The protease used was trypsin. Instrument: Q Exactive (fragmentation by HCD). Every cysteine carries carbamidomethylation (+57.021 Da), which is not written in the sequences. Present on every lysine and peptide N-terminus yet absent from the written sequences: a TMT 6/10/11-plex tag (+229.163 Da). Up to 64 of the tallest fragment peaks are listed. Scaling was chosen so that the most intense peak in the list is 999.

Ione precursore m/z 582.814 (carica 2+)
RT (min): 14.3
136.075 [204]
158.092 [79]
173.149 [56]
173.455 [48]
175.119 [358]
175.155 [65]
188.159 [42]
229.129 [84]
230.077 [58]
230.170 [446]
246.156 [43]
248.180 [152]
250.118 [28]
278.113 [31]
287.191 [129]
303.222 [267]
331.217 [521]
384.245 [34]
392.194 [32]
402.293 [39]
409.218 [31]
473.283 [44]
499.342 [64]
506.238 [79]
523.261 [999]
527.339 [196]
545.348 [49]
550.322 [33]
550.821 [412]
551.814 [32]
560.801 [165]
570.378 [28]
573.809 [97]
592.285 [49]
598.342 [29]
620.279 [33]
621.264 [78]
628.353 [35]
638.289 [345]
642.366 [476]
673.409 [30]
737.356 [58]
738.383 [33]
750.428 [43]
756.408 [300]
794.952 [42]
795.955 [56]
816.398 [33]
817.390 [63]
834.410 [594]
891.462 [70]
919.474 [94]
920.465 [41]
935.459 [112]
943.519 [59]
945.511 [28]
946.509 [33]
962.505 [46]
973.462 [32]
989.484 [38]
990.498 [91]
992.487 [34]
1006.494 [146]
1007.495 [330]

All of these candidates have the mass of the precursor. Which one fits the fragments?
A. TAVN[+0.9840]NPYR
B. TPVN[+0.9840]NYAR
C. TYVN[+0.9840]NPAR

B, namely TPVN[+0.9840]NYAR.

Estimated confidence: 0.99
Fragment assignments: 136.08 = imm. Y; 158.09 = y1-NH3; 175.12 = y1; 229.13 = y2-NH3; 230.08 = int(N[+0.9840]N); 230.17 = intact tag; 246.16 = y2; 250.12 = int(NY-CO); 278.11 = int(NY); 303.22 = a1; 331.22 = b1; 392.19 = y3-NH3; 409.22 = y3; 499.34 = a3; 506.24 = y4-NH3; 523.26 = y4; 527.34 = b3; 573.81 = precursor-H2O²⁺; 621.26 = y5-NH3; 638.29 = y5; 642.37 = b4; 737.36 = y6; 756.41 = b5; 817.39 = y7-NH3; 834.41 = y7; 919.47 = b6; 990.50 = b7